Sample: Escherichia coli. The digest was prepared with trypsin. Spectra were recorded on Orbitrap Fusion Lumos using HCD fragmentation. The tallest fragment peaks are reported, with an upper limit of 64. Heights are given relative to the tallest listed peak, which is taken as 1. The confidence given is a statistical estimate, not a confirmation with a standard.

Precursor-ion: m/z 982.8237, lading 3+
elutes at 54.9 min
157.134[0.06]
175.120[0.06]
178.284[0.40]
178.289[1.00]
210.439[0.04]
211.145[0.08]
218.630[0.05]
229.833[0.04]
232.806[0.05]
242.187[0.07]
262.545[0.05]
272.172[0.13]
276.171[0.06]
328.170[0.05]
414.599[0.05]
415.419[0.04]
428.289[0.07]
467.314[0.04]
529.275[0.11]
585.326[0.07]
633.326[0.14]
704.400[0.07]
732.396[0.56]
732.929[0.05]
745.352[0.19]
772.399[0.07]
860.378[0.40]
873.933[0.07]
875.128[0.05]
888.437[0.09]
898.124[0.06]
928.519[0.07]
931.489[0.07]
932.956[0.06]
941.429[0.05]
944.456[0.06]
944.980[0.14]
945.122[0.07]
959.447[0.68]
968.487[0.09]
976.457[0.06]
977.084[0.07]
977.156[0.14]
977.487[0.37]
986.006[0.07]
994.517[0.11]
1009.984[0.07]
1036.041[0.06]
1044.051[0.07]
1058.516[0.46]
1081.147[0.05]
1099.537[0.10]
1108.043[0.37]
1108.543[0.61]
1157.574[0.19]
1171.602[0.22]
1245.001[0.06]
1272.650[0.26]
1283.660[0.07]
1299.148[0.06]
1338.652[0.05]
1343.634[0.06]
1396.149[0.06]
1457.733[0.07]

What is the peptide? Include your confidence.
FKDEIVPVMTQSNGQTLVVDTDEQPR - high, 99%

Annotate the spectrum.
[(175.120, "y1"), (272.172, "y2"), (529.275, "y4"), (745.352, "y6"), (860.378, "y7"), (959.447, "y8"), (1058.516, "y9"), (1171.602, "y10"), (1272.650, "y11"), (1457.733, "y13"), (944.456, "y17^2+"), (1009.984, "y18^2+"), (1108.043, "y20^2+"), (1157.574, "y21^2+"), (276.171, "b2"), (633.326, "b5"), (732.396, "b6"), (928.519, "b8"), (888.437, "b16^2+"), (944.980, "b17^2+"), (994.517, "b18^2+"), (1044.051, "b19^2+"), (941.429, "y8-18"), (1099.537, "y20-17^2+"), (986.006, "b18-17^2+"), (704.400, "a6"), (977.156, "parent-17^3+"), (328.170, "PVM internal"), (977.487, "parent-17^3+ isotope"), (1108.543, "y20^2+ isotope")]

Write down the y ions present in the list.
y1, y2, y4, y6, y7, y8, y9, y10, y11, y13, y17, y18, y20 and y21.

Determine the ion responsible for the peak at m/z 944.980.
The peak at m/z 944.980 is the ion b17^2+, which here means the first 17 residues (FKDEIVPVMTQSNGQTL), charge 2+.